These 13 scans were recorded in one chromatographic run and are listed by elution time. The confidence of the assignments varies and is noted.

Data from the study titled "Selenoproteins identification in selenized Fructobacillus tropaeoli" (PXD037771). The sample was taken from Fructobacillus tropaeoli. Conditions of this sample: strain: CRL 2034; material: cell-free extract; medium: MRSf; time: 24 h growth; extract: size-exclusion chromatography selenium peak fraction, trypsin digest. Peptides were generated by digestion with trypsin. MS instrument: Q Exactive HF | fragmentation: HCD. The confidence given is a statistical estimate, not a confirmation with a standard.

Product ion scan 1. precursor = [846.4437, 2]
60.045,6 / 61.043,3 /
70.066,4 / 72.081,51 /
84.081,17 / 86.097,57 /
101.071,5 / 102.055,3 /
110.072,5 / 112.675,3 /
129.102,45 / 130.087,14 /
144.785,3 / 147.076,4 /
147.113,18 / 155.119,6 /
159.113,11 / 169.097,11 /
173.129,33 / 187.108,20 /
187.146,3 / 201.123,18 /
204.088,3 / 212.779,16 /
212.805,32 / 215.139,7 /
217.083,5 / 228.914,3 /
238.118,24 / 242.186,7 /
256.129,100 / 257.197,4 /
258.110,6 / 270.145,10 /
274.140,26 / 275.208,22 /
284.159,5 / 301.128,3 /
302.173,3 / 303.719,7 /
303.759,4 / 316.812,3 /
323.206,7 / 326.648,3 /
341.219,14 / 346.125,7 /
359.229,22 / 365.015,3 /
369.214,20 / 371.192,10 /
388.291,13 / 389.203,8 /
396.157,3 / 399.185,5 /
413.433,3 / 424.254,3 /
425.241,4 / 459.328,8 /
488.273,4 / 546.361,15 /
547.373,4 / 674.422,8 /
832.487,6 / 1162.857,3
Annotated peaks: 60.045 imm S, 72.081 imm V, 84.081 imm K-NH3, 86.097 imm L/I, 101.071 imm Q, 102.055 imm E, 129.102 y(1)-H2O, 130.087 y(1)-NH3, 147.113 y(1), 159.113 a(2), 169.097 b(2)-H2O, 173.129 internal-SI-CO, 187.108 b(2), 187.146 internal-IT-CO, 201.123 internal-SI, 215.139 internal-IT, 217.083 internal-TD, 242.186 internal-LK, 256.129 b(3)-H2O, 257.197 y(2)-H2O, 258.110 internal-EQ, 274.140 b(3), 275.208 y(2), 284.159 internal-SIT-H2O, 302.173 internal-SIT, 346.125 internal-TDE, 369.214 b(4)-H2O, 388.291 y(3), 389.203 internal-SSIT, 459.328 y(4), 488.273 b(5), 546.361 y(5), 674.422 y(6), 832.487 y(8)
Possible identities:
1. VSSITDEQSAQSALKK, 0.99

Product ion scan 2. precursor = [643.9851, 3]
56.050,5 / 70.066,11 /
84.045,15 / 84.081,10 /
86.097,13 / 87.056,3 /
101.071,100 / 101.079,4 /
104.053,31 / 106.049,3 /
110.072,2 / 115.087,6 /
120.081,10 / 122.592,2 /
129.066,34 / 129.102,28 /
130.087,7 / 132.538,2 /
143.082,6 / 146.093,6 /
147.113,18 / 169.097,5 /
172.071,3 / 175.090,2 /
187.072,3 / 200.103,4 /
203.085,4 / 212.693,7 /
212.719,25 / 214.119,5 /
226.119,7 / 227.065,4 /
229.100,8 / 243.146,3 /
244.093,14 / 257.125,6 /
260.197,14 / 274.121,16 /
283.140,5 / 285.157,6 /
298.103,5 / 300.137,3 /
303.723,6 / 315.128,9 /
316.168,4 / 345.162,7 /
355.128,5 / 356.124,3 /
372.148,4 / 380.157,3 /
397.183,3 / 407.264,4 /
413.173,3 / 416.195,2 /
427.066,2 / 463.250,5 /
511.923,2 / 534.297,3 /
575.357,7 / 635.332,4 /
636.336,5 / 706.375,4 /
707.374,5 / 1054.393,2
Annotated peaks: 70.066 imm P, 84.045 imm Q-NH3, 84.081 imm K-NH3, 86.097 imm L/I, 87.056 imm N, 101.071 a(2), 120.081 imm F, 129.066 b(2), 129.102 y(1)-H2O, 130.087 y(1)-NH3, 147.113 y(1), 169.097 internal-PA, 172.071 internal-NG, 187.072 internal-DA, 200.103 internal-AQ, 243.146 internal-NK, 244.093 internal-QD, 257.125 b(3), 260.197 y(2), 315.128 internal-AQD, 316.168 internal-PAF, 355.128 b(4)-NH3, 372.148 b(4), 407.264 y(3), 575.357 y(5), 635.332 y(12)-NH3(2+)
Possible identities:
1. GAQDASNGNKPNNSPAFLK, 0.90
Another precursor seems to contribute: AAMAAYATATQSK/2 at m/z 642.82, with 143.082 b(2), 274.121 b(3), 345.162 b(4), 416.195 b(5), 463.250 y(4), 706.375 y(7)

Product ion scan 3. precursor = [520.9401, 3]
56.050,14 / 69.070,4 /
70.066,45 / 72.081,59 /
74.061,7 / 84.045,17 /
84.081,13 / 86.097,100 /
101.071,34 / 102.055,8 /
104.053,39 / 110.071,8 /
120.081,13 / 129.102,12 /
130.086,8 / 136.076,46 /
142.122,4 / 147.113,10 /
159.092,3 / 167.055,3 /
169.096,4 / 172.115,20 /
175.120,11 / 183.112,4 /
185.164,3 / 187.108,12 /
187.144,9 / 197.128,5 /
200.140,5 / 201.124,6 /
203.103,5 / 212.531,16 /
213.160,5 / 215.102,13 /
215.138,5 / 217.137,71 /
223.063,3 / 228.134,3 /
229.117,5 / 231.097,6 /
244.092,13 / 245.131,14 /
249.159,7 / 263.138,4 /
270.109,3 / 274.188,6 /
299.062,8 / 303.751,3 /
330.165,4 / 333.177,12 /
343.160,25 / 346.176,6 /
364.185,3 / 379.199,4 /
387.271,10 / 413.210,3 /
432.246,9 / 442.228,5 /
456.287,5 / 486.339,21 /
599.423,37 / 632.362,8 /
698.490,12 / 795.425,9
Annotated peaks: 70.066 imm P, 72.081 imm V, 74.061 y(1)(2+), 84.045 imm E-H2O, 84.081 imm K-NH3, 86.097 imm L/I, 102.055 imm E, 110.071 imm H, 120.081 imm F, 129.102 y(1)-H2O, 130.086 y(1)-NH3, 136.076 imm Y, 147.113 y(1), 187.144 a(2), 197.128 b(2)-H2O, 215.138 b(2), 330.165 internal-TEV, 364.185 y(6)-H2O(2+), 413.210 y(3)
Possible identities:
1. ITEVYLPNAFHEK, 0.75
Another precursor seems to contribute: MLYSLVGEK/2 at m/z 520.28, with 245.131 b(2), 333.177 y(3), 432.246 y(4), 632.362 y(6), 795.425 y(7)

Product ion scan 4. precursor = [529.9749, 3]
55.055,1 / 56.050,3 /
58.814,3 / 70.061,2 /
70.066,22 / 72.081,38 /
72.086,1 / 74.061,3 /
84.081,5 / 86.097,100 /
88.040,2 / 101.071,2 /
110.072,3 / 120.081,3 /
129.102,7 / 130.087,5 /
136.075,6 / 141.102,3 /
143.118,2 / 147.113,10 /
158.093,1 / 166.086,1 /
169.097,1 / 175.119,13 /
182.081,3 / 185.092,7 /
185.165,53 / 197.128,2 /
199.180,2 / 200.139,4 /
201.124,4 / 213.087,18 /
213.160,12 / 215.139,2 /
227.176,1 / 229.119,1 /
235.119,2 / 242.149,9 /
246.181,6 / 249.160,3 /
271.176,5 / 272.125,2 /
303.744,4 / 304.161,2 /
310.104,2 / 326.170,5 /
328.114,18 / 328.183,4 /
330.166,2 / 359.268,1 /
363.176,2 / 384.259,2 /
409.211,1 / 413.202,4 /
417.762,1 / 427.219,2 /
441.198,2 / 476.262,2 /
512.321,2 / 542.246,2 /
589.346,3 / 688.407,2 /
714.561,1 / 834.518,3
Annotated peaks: 70.066 imm P, 72.081 imm V, 74.061 y(1)(2+), 84.081 imm K-NH3, 86.097 imm L/I, 88.040 imm D, 101.071 imm Q, 110.072 imm H, 129.102 y(1)-H2O, 130.087 y(1)-NH3, 147.113 y(1), 185.092 internal-DP-CO, 185.165 a(2), 197.128 internal-IT-H2O, 199.180 internal-LI-CO, 201.124 internal-DI-CO, 213.087 internal-DP, 213.160 b(2), 215.139 internal-IT, 227.176 internal-LI, 229.119 internal-DI, 235.119 internal-PH, 242.149 internal-QL, 246.181 y(2), 326.170 internal-PDI, 328.114 internal-DPD, 328.183 b(3), 330.166 internal-DIT, 359.268 y(3), 363.176 internal-PHQ, 417.762 y(7)(2+), 427.219 internal-PDIT, 441.198 internal-DPDI, 476.262 internal-PHQL, 589.346 internal-PHQLI, 834.518 y(7)
Possible identities:
1. LVDPDITPHQLIVK, 0.90

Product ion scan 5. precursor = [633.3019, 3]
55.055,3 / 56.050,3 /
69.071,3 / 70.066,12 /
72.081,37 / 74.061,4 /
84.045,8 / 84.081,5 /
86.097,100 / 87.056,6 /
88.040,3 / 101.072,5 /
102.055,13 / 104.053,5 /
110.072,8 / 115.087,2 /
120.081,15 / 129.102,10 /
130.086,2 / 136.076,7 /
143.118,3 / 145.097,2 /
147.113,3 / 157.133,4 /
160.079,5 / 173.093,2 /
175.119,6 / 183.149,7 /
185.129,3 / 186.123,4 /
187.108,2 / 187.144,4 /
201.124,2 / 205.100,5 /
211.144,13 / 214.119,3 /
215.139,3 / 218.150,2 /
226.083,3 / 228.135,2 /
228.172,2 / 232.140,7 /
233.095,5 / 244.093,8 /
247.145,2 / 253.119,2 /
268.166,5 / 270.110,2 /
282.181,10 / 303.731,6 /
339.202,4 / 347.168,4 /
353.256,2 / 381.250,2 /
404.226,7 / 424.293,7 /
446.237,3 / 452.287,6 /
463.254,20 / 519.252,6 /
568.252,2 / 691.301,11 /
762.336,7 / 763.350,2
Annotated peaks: 72.081 imm V, 74.061 imm T, 84.045 imm E-H2O, 86.097 imm L/I, 87.056 imm N, 88.040 imm D, 101.072 imm Q, 102.055 imm E, 104.053 imm M, 136.076 imm Y, 145.097 internal-TA-CO, 157.133 internal-LA-CO, 173.093 internal-TA, 175.119 y(1), 185.129 internal-LA, 186.123 internal-VN-CO, 205.100 a(2), 214.119 internal-VN, 226.083 internal-NE-H2O, 233.095 b(2), 244.093 internal-NE, 404.226 y(3), 519.252 y(4), 691.301 y(6), 762.336 y(7), 763.350 b(7)-H2O
Possible identities:
1. MTYTAVNEILAGDDQTR, 0.90

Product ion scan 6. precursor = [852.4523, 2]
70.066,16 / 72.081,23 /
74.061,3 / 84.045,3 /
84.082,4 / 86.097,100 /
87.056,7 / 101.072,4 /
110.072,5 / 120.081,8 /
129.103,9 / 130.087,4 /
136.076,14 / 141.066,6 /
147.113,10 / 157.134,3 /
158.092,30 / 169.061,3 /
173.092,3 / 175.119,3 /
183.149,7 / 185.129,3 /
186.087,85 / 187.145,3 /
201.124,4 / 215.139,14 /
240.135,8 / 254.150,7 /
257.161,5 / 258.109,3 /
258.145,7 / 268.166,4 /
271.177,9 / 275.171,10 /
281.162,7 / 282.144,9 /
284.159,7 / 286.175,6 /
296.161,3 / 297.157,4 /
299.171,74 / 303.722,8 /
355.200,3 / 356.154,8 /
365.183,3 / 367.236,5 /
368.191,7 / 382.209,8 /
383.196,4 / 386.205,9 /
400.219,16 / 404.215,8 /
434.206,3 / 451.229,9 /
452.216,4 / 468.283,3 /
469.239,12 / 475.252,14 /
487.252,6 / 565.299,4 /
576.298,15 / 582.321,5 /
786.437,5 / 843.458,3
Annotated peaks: 70.066 imm P, 74.061 imm T, 84.045 imm E-H2O, 84.082 imm K-NH3, 86.097 imm L/I, 87.056 a(1), 101.072 imm Q, 120.081 imm F, 129.103 y(1)-H2O, 130.087 y(1)-NH3, 147.113 y(1), 157.134 internal-AI-CO, 158.092 a(2), 169.061 b(2)-NH3, 173.092 internal-TA, 185.129 internal-AI, 186.087 b(2), 187.145 internal-IT-CO, 201.124 internal-SL, 215.139 internal-IT, 257.161 y(2)-H2O, 258.109 internal-EQ, 258.145 y(2)-NH3, 268.166 internal-GPI, 271.177 a(3), 275.171 y(2), 281.162 b(3)-H2O, 282.144 b(3)-NH3, 286.175 internal-AIT, 299.171 b(3), 382.209 b(4)-H2O, 383.196 b(4)-NH3, 386.205 y(3)-H2O, 400.219 b(4), 404.215 y(3), 469.239 b(5)-H2O, 475.252 y(4), 487.252 b(5), 576.298 y(5), 582.321 b(6)-H2O, 786.437 y(7), 843.458 y(8)
Possible identities:
1. NAITSLGGFGPITAEQK, 0.99

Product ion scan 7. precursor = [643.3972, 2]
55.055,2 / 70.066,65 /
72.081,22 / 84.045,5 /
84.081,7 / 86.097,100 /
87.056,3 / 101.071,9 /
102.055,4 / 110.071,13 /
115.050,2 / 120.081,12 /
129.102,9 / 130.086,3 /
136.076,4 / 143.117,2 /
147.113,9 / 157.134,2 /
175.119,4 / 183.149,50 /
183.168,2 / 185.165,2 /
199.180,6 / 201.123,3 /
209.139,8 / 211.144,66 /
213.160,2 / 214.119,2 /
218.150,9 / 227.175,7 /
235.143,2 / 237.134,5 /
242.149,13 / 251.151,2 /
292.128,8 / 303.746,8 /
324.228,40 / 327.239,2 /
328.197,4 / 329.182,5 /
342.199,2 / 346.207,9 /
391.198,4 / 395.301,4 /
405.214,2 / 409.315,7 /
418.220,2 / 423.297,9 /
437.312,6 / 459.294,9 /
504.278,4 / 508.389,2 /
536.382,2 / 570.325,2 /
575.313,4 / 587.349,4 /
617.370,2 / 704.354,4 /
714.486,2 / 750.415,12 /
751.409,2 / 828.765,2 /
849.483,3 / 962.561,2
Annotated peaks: 70.066 imm P, 72.081 imm V, 84.045 imm Q-NH3, 84.081 imm K-NH3, 86.097 imm L/I, 101.071 imm Q, 129.102 y(1)-H2O, 130.086 y(1)-NH3, 136.076 imm Y, 147.113 y(1), 183.149 a(2), 185.165 internal-LV-CO, 199.180 internal-LL-CO, 201.123 y(2)-NH3, 211.144 b(2), 213.160 internal-LV, 218.150 y(2), 227.175 internal-LL, 242.149 internal-QI, 292.128 internal-YQ, 324.228 b(3), 328.197 y(3)-H2O, 329.182 y(3)-NH3, 346.207 y(3), 391.198 internal-VYQ, 405.214 internal-YQI, 409.315 a(4), 423.297 internal-PLLV, 437.312 b(4), 459.294 y(4), 504.278 internal-LVYQ, 508.389 a(5), 536.382 b(5), 570.325 y(5)-NH3, 587.349 y(5), 750.415 y(6), 849.483 y(7), 962.561 y(8)
Possible identities:
1. LPLLVYQIQAK, 0.99

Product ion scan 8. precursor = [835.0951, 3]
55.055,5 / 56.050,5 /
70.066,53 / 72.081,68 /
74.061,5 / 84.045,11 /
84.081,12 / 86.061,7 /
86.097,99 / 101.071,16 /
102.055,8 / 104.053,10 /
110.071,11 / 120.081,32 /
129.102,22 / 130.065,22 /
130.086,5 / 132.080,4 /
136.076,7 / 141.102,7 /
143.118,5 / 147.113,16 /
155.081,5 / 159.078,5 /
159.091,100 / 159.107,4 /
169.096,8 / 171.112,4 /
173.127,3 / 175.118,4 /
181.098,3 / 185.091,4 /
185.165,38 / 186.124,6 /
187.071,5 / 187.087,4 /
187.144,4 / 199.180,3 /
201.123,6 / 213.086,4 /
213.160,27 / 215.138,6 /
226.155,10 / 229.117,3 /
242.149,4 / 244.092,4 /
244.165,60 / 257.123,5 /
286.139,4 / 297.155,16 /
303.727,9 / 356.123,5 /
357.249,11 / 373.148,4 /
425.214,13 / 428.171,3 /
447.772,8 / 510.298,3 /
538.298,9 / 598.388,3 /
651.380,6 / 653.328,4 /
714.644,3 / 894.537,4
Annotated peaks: 70.066 imm P, 72.081 imm V, 74.061 y(1)(2+), 84.045 imm Q-NH3, 84.081 imm K-NH3, 86.097 imm L/I, 101.071 imm Q, 110.071 imm H, 120.081 imm F, 129.102 y(1)-H2O, 130.086 y(1)-NH3, 136.076 imm Y, 141.102 internal-PA-CO, 147.113 y(1), 159.078 internal-AD-CO, 159.091 imm W, 169.096 internal-PA, 185.091 internal-DP-CO, 185.165 a(2), 187.071 internal-AD, 201.123 internal-LD-CO, 213.086 internal-DP, 213.160 b(2), 226.155 y(2)-H2O, 229.117 internal-LD, 242.149 internal-QI, 244.165 y(2), 257.123 internal-QQ, 297.155 internal-PAQ, 357.249 y(3), 373.148 internal-WAD, 425.214 internal-PAQQ, 447.772 y(8)(2+), 538.298 internal-PAQQI, 598.388 y(5), 651.380 internal-PAQQIL, 894.537 y(8)
Possible identities:
1. VLLDFHYSDFWADPAQQILPK, 0.90

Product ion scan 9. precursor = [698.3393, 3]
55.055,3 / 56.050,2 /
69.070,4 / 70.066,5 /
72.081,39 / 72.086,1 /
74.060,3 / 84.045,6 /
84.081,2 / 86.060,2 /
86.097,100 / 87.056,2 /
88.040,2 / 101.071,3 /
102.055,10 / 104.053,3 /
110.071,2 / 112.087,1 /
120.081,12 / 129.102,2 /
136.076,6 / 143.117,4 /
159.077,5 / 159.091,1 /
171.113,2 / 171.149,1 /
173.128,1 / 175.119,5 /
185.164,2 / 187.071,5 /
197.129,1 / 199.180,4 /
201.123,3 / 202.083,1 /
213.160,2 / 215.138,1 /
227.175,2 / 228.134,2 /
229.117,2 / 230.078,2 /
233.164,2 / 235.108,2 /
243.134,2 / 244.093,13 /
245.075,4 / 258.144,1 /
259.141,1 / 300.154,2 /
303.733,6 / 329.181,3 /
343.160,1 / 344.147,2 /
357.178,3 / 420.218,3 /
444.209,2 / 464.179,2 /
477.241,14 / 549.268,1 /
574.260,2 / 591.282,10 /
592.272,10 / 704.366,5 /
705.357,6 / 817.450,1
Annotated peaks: 72.081 imm V, 74.060 imm T, 84.045 imm E-H2O, 86.097 imm L/I, 87.056 imm N, 88.040 a(1), 102.055 imm E, 112.087 imm R-NH3, 120.081 imm F, 143.117 internal-GL-CO, 159.077 a(2), 171.113 internal-GL, 173.128 internal-LS-CO, 175.119 y(1), 185.164 internal-VI-CO, 187.071 b(2), 199.180 internal-IL-CO, 201.123 internal-LS, 202.083 internal-GGS, 213.160 internal-VI, 227.175 internal-IL, 228.134 internal-LN, 229.117 internal-DI, 230.078 internal-ND, 235.108 internal-SF, 244.093 b(3), 245.075 internal-DE, 258.144 internal-GLS, 259.141 y(2)-NH3, 329.181 a(4), 343.160 internal-NDI, 344.147 internal-DID, 357.178 b(4), 420.218 y(4), 444.209 b(5), 464.179 internal-SFND, 477.241 y(5), 574.260 y(6)-NH3, 591.282 b(6), 704.366 y(7), 817.450 y(8)
Possible identities:
1. DAGLSFNDIDEVILNGGSTR, 0.90

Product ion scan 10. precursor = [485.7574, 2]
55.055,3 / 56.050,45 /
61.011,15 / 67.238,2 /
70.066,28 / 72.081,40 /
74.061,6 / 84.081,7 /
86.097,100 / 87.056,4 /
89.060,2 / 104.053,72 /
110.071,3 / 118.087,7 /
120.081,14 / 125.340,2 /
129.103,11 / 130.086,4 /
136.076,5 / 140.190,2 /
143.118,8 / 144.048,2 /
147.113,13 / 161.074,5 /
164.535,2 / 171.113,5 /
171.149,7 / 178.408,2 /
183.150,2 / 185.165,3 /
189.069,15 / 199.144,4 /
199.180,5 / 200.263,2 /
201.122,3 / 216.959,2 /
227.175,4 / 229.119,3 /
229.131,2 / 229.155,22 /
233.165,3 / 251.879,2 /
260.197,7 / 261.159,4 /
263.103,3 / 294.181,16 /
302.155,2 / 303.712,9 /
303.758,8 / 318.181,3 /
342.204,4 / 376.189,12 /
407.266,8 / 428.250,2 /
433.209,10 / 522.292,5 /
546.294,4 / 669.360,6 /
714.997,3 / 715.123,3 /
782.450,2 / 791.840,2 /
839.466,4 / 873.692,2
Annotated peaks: 84.081 imm K-NH3, 86.097 imm L/I, 104.053 imm M, 120.081 imm F, 129.103 y(1)-H2O, 130.086 y(1)-NH3, 143.118 internal-GL-CO, 147.113 y(1), 161.074 a(2), 171.113 internal-GL, 189.069 b(2), 201.122 internal-DI-CO, 229.119 internal-DI, 233.165 internal-LF-CO, 261.159 internal-LF, 263.103 internal-FD, 294.181 y(2), 302.155 b(3), 318.181 internal-GLF, 376.189 internal-LFD, 407.266 y(3), 433.209 internal-GLFD, 522.292 y(4), 669.360 y(5), 782.450 y(6), 839.466 y(7)
Possible identities:
1. MGLFDIFK, 0.99

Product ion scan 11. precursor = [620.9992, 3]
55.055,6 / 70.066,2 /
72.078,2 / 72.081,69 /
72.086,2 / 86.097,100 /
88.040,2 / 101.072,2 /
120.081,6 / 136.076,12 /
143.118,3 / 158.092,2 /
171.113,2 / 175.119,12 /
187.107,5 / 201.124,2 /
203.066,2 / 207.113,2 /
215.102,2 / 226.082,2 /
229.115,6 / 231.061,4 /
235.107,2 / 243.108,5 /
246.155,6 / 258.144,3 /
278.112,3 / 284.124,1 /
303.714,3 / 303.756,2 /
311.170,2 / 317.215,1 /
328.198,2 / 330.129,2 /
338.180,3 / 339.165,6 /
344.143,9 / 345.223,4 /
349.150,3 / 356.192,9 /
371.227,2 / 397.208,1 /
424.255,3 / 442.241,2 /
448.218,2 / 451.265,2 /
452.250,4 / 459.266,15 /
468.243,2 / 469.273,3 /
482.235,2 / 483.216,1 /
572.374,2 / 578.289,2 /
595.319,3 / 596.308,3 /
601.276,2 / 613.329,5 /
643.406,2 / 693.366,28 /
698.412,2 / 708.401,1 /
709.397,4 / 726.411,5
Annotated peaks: 72.081 imm V, 86.097 imm L/I, 88.040 imm D, 101.072 a(1), 136.076 imm Y, 143.118 internal-GL-CO, 158.092 y(1)-NH3, 171.113 internal-GL, 175.119 y(1), 187.107 internal-DV-CO, 201.124 internal-LS, 203.066 internal-DD-CO, 207.113 internal-AY-CO, 215.102 internal-DV, 226.082 b(2)-NH3, 231.061 internal-DD, 235.107 internal-AY, 243.108 b(2), 246.155 y(2), 258.144 internal-LSG, 278.112 internal-YN, 328.198 a(3), 330.129 internal-DDV, 338.180 b(3)-H2O, 339.165 b(3)-NH3, 344.143 internal-LDD, 345.223 y(3), 349.150 internal-AYN, 356.192 b(3), 371.227 internal-LLSG, 442.241 y(4)-NH3, 448.218 internal-VAYN, 451.265 b(4)-H2O, 452.250 b(4)-NH3, 459.266 y(4), 469.273 b(4), 595.319 b(6)-H2O, 596.308 b(6)-NH3, 613.329 b(6), 693.366 y(6), 708.401 b(7)-H2O, 726.411 b(7)
Possible identities:
1. QNLLSGLLDDVAYNVAR, 0.99

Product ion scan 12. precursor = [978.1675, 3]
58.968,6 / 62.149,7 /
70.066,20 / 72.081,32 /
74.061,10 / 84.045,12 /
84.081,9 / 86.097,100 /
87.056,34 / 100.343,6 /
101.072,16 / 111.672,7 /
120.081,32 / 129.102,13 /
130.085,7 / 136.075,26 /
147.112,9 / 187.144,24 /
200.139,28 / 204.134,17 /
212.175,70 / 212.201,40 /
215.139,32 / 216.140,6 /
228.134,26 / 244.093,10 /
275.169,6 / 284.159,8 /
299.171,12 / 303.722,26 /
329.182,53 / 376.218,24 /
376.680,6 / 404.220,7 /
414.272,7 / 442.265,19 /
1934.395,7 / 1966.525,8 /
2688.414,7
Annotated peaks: 70.066 imm P, 72.081 imm V, 74.061 y(1)(2+), 84.045 imm E-H2O, 84.081 imm K-NH3, 86.097 imm L/I, 87.056 imm N, 120.081 imm F, 129.102 y(1)-H2O, 130.085 y(1)-NH3, 136.075 imm Y, 147.112 y(1), 187.144 a(2), 200.139 internal-LN-CO, 204.134 y(2), 215.139 b(2), 216.140 b(2) 13C, 228.134 internal-LN, 244.093 internal-NE, 275.169 y(3), 329.182 b(3), 376.218 y(4), 414.272 a(4), 442.265 b(4)
Possible identities:
1. TLNLPTTSSLSLTLNEFYTETMVTAGK, 0.90

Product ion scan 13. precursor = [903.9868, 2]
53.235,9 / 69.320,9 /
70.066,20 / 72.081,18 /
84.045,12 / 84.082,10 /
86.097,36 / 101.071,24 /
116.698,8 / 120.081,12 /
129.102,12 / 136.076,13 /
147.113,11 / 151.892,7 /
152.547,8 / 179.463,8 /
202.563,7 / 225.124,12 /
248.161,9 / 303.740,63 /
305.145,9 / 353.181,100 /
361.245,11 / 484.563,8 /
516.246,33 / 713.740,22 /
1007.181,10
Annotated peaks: 72.081 imm V, 84.045 a(1), 84.082 imm K-NH3, 86.097 imm L/I, 101.071 imm Q, 129.102 y(1)-H2O, 136.076 imm Y, 147.113 y(1), 225.124 b(2), 248.161 y(2), 353.181 b(3), 361.245 y(3), 516.246 b(4)
Possible identities:
1. (pyro)-QLQYYLQALQDVLTK, 0.90